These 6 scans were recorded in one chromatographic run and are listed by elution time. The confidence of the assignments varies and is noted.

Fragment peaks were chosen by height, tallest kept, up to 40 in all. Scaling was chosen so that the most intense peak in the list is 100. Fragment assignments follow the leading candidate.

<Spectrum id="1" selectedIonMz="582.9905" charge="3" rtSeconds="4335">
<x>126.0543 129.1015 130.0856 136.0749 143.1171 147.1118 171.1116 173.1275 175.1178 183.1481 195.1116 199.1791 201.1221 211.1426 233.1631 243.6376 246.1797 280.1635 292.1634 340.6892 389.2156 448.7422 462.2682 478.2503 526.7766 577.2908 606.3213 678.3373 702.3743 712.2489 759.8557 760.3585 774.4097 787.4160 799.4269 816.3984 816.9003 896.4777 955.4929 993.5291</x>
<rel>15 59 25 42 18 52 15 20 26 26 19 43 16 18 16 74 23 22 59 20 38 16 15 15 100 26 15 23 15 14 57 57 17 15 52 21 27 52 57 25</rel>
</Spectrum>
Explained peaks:
m/z 143.1171: a2
m/z 171.1116: b2
m/z 175.1178: y1
m/z 448.7422: y8^2
m/z 462.2682: b5
m/z 702.3743: y6
m/z 799.4269: y7
m/z 896.4777: y8
m/z 993.5291: y9
Sequences that fit:
1. VAPPPPPPPPPLETSPR at M+1 (90%)
Mods: none | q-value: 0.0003

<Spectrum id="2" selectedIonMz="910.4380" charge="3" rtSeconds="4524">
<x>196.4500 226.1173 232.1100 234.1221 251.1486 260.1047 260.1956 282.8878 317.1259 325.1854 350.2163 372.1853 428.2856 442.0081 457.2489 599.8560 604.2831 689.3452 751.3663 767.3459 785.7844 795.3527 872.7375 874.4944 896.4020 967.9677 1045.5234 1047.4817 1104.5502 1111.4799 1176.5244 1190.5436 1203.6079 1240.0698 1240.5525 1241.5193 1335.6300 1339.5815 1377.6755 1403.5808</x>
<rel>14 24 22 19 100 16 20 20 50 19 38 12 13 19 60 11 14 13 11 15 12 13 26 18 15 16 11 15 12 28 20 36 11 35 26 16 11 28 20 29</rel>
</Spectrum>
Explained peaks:
m/z 251.1486: b2
m/z 260.1956: y2
m/z 350.2163: b3
m/z 689.3452: y12^2
m/z 795.3527: b7
m/z 872.7375: y23^3
m/z 874.4944: y7
m/z 967.9677: y17^2
m/z 1104.5502: y9
m/z 1190.5436: y21^2
m/z 1203.6079: y10
m/z 1240.0698: y22^2
m/z 1377.6755: y12
Sequences that fit:
1. IHVSDQDLQNSN[+0.9840]SSVDDSRLEELK (75%)
2. IHVSDQDLQN[+0.9840]SNSSVDDSRLEELK (10%)
Positional isomers that this scan does not fully resolve.

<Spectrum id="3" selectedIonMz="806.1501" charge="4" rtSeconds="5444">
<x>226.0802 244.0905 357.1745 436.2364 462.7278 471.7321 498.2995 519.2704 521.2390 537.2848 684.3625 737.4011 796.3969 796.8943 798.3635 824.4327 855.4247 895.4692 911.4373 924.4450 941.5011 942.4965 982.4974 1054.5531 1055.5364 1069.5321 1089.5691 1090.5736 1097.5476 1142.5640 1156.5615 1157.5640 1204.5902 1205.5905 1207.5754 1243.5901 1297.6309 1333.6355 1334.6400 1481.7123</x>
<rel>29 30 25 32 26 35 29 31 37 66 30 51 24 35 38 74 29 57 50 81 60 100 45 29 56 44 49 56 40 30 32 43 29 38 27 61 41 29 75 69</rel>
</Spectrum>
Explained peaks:
m/z 226.0802: GEG-H2O internal
m/z 244.0905: GEG internal
m/z 436.2364: y4
m/z 462.7278: b10-H2O^2
m/z 471.7321: b10^2
m/z 498.2995: b4
m/z 519.2704: y5-H2O
m/z 537.2848: y5
m/z 684.3625: b6
m/z 737.4011: y7
m/z 824.4327: y8
m/z 855.4247: b9
m/z 895.4692: y9
m/z 924.4450: b10-H2O
m/z 982.4974: y10
m/z 1055.5364: b11
m/z 1069.5321: y11
m/z 1142.5640: b12
m/z 1156.5615: y12
m/z 1157.5640: y12 13C
m/z 1243.5901: y13
Sequences that fit:
1. RLLDGEGGGSISSSSLSSSSLSSSSASTVTSTTK at M+1 (90%)
Mods: none | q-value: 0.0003

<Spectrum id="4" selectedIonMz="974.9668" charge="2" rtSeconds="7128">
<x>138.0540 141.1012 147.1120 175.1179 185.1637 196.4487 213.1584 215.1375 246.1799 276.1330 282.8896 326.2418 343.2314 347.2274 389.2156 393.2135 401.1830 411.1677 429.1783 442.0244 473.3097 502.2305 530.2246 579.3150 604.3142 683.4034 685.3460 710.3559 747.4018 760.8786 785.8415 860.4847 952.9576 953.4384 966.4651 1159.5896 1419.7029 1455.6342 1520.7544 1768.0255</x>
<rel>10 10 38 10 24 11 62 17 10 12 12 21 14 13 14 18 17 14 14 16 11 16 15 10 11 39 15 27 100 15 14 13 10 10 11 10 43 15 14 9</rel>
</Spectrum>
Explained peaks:
m/z 147.1120: y1
m/z 347.2274: y3
m/z 401.1830: a4
m/z 411.1677: b4-H2O
m/z 429.1783: b4
m/z 502.2305: a5
m/z 530.2246: b5
m/z 604.3142: y10^2
m/z 710.3559: y12^2
m/z 760.8786: y13^2
m/z 1419.7029: y12
m/z 1455.6342: b13
m/z 1520.7544: y13
Sequences that fit:
1. C[+39.9949]ATITPDEARVEEFSLK (35%)

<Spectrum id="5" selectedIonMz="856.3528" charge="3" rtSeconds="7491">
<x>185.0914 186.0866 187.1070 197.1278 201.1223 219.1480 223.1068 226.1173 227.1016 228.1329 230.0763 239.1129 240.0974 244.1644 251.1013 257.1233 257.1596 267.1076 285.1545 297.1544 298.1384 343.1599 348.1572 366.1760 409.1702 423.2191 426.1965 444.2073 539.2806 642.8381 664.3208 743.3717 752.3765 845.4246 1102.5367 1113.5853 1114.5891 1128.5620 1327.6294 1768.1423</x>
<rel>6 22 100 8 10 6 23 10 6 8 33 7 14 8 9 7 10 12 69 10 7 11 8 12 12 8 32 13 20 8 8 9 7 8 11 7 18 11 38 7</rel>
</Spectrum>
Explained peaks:
m/z 187.1070: y2
m/z 230.0763: b2
m/z 297.1544: y3-H2O
m/z 298.1384: y3-NH3
m/z 343.1599: b3
m/z 426.1965: b4-H2O
m/z 444.2073: b4
m/z 539.2806: b5-H2O
m/z 743.3717: b6
Sequences that fit:
1. DNLTLWTSDSC[+57.0215]QADGEDSEQQPA (60%)

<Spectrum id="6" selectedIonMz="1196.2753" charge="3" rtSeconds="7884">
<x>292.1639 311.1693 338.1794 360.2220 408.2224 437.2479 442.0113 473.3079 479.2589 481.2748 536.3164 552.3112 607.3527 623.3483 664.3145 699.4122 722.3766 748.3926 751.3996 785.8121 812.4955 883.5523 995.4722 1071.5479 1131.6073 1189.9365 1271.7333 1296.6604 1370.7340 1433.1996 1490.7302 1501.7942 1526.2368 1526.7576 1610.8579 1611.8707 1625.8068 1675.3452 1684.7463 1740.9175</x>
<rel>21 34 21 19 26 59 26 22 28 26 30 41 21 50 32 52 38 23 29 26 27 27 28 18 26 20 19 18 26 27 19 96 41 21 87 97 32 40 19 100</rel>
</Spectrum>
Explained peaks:
m/z 338.1794: b3
m/z 360.2220: y4
m/z 437.2479: b4
m/z 473.3079: y5
m/z 536.3164: b5
m/z 607.3527: b6
m/z 664.3145: b13^2
m/z 722.3766: b7
m/z 883.5523: y9
m/z 995.4722: b10
m/z 1271.7333: y13
m/z 1296.6604: y24^2
m/z 1433.1996: y27^2
m/z 1490.7302: y28^2
m/z 1526.2368: y29^2
m/z 1611.8707: y16
m/z 1684.7463: b16
Sequences that fit:
1. HTVVVADTGDFNAIDEYKPQDATTN[+0.9840]PSLILAAAK (75%)

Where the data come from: The sample originates from Sparus aurata. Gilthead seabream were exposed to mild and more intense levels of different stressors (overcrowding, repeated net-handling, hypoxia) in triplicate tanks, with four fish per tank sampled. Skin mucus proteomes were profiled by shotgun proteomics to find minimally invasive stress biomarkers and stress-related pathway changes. Sample details: material: skin mucus; treatment: hypoxia. The peptides result from digestion with trypsin. The instrument was Q Exactive.